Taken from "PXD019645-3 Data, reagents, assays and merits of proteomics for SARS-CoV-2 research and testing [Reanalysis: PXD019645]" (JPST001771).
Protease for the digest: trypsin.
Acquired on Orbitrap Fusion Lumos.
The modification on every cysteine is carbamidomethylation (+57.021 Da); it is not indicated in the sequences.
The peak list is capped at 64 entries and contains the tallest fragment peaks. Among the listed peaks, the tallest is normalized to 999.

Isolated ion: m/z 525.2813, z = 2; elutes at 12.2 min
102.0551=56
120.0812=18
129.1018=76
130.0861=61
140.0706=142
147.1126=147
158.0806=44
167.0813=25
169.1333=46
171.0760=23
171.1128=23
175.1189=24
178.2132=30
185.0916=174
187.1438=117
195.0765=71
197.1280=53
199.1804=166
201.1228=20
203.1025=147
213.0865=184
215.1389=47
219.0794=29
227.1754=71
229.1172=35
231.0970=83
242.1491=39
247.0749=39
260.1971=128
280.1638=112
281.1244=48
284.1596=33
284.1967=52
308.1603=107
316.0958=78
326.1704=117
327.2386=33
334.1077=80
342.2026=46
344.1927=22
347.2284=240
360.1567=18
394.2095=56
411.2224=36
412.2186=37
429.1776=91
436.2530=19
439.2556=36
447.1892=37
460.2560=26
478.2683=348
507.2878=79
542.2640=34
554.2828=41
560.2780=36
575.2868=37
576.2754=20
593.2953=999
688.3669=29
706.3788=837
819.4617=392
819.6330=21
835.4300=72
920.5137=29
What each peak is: {"y5": 593.2953, "y6": 706.3788, "y7": 819.4617, "y4": 478.2683, "y3": 347.2284, "b2-H2O": 213.0865, "int(LL-CO)": 199.1804, "a2": 203.1025, "y1": 147.1126, "y2": 260.1971, "b3-H2O": 326.1704, "int(TL-CO)": 187.1438, "b2": 231.0970, "int(DMS)": 334.1077, "int(DMS-H2O)": 316.0958, "y1-H2O": 129.1018, "int(LL)": 227.1754, "y1-NH3": 130.0861, "a1": 102.0551, "int(TL-H2O)": 197.1280, "int(TL)": 215.1389, "int(LLD)": 342.2026, "b5-H2O": 554.2828, "int(DM)": 247.0749, "int(LDMS)": 447.1892, "y5-H2O": 575.2868, "b4-H2O": 439.2556, "int(LD)": 229.1172, "y8": 920.5137, "y6-H2O": 688.3669, "int(MS)": 219.0794, "y4-H2O": 460.2560, "int(SL)": 201.1228, "int(LDM)": 360.1567}
Best candidate: ETLLDMSLK (confidence 99%)
Mods: none
Formula: C45H80N10O16S
Error: +0.6 ppm
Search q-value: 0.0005